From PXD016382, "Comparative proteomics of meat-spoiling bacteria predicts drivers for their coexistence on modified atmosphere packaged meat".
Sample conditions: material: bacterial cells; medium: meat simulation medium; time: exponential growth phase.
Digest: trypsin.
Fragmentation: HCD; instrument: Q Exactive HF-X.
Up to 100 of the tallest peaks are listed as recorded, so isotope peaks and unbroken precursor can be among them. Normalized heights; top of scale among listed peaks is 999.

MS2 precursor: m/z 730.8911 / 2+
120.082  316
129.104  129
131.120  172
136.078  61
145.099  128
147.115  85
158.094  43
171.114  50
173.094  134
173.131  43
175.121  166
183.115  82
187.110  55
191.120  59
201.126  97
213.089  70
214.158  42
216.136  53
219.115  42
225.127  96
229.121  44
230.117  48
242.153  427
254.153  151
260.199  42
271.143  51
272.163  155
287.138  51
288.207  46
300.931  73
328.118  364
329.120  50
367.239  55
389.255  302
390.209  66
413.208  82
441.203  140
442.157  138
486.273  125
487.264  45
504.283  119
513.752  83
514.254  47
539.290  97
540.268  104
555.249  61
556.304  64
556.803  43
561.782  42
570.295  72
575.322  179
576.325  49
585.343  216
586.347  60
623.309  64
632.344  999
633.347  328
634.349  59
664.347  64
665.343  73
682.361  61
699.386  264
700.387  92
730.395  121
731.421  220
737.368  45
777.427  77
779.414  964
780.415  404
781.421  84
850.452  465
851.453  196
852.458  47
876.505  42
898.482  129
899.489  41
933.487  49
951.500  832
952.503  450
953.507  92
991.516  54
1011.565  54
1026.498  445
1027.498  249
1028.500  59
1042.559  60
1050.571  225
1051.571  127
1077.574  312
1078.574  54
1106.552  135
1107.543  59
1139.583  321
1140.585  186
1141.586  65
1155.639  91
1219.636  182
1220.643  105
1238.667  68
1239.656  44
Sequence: LQIDDVLM[Oxidation]QELK 90%
Theoretical neutral mass: 1459.7592 Da
Precursor mass error: +5.8 ppm
Share of listed intensity explained: 11%
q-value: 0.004
Measured neutral mass: 1459.768 Da
Residues whose order the peaks leave open: L1-Q2, M8-E10
Peak labels:
129.104	y1-H2O+
147.115	y1+
214.158	a2+
225.127	b2-NH3+
242.153	b2+
260.199	y2+
487.264	y8-H2O++
664.347	y5+
665.343	y11-H2O++
777.427	y6+
876.505	y7+
991.516	y8+
1106.552	y9+
1155.639	y10-CH4SO+
1219.636	y10+
1220.643	y10+ M+1